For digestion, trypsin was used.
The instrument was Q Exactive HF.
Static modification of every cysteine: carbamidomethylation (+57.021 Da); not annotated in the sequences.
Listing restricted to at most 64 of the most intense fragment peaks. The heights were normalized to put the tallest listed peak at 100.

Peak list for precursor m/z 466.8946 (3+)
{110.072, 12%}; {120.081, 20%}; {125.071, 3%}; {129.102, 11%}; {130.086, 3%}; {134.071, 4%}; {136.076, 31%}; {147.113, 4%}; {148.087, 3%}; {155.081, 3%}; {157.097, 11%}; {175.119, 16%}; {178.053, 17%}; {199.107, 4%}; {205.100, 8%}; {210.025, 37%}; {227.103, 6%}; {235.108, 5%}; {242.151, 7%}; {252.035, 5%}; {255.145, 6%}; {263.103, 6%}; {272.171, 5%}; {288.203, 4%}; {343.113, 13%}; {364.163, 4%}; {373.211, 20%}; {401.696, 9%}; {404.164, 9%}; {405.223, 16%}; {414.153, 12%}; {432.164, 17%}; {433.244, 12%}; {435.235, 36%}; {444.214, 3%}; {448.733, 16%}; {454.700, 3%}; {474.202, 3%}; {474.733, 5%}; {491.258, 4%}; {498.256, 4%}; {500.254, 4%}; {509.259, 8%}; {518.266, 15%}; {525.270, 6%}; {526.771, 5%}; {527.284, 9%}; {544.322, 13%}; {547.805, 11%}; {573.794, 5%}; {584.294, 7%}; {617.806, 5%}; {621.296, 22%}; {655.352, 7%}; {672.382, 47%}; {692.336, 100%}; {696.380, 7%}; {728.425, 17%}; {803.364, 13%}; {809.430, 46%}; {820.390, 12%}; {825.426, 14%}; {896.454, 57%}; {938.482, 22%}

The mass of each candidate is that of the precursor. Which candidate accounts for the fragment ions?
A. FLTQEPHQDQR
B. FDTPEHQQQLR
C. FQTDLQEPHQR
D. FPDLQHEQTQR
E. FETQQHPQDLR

Option B: FDTPEHQQQLR.

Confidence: 99%
Peak identities: 175.119 y1+ | 288.203 y2+ | 544.322 y4+ | 672.382 y5+ | 809.430 y6+ | 405.223 y6++ | 938.482 y7+ | 518.266 y8++ | 263.103 b2+ | 655.352 y5-NH3+ | 509.259 y8-H2O++ | 235.108 a2+ | 364.163 int PEH | 110.072 immonium H | 120.081 immonium F